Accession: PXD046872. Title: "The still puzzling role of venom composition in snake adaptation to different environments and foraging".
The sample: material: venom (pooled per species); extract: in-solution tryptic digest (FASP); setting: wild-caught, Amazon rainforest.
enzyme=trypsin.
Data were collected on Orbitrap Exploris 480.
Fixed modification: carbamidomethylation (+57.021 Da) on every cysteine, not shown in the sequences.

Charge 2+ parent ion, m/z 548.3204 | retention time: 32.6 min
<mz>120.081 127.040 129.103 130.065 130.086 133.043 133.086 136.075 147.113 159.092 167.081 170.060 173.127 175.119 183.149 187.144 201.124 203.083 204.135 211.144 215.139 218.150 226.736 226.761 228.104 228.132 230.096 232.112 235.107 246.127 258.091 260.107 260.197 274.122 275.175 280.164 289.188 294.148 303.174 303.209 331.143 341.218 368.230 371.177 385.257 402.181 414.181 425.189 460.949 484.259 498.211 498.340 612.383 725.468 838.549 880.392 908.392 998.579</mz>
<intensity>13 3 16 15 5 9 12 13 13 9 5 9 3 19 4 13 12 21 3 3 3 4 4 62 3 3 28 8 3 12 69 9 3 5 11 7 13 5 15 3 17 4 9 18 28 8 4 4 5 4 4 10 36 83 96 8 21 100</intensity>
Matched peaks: 175.119 [y(1)], 385.257 [y(3)], 498.340 [y(4)], 612.383 [y(5)], 725.468 [y(6)], 838.549 [y(7)], 998.579 [y(8)], 258.091 [b(2)], 371.177 [b(3)], 484.259 [b(4)], 368.230 [y(3)-NH3], 230.096 [a(2)], 183.149 [int(IP-CO)], 211.144 [int(IP)], 246.127 [int(CI-CO)], 274.122 [int(CI)], 341.218 [int(ILN)], 133.043 [C(cam) immonium]
Candidate peptides:
1. PCILNIPLR | 99%
Calculated monoisotopic mass: 1094.6270 Da; Precursor mass error: -0.7 ppm; Share of listed intensity explained: 57%; Cleavages seen: 7 of 8; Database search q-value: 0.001; Order not fixed by the main ion series: P7-L8